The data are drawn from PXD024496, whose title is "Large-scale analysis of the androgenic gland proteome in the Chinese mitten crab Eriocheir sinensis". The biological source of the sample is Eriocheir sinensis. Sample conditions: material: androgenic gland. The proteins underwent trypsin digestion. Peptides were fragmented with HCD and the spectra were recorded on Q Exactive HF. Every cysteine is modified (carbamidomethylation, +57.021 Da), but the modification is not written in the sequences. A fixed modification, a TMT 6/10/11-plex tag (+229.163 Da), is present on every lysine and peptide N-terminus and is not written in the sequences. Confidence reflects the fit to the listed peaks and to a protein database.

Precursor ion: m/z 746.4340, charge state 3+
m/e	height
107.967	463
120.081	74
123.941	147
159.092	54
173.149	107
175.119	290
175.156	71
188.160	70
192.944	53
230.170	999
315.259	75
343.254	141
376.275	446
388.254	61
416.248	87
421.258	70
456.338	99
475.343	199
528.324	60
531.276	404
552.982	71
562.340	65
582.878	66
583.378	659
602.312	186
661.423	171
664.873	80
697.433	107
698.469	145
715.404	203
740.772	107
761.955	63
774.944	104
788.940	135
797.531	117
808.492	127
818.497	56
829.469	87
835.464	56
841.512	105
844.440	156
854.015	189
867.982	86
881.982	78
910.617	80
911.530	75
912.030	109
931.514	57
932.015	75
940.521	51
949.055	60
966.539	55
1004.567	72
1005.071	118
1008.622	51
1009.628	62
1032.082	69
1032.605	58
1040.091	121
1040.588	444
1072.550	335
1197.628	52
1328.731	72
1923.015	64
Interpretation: WN(+0.98)AIELDKFWVK, almost certain
Molecular formula: C100[13C]12H168N19[15N]3O25
Theoretical neutral mass: 2236.2865 Da
Error: -2.8 ppm
Matched intensity: 55%
Backbone bonds with an ion: 10 of 11
Observed mass: 2236.280 Da
Stretches of unproven order: L6-D7
Peak labels: y1 = 376.275, y2 = 475.343, y3 = 661.423, y4 = 808.492, y5^2 = 583.378, y7^2 = 697.433, y8^2 = 761.955, y9^2 = 818.497, y10^2 = 854.015, y11^2 = 911.530, b1 = 416.248, b2 = 531.276, b3 = 602.312, b4 = 715.404, b5 = 844.440, b7 = 1072.550, b9^2 = 788.940, b10^2 = 881.982, b11^2 = 931.514, a1 = 388.254, F immonium = 120.081, W immonium = 159.092, cleaved tag = 230.170, y11^2 iso1 = 912.030, b11^2 iso1 = 932.015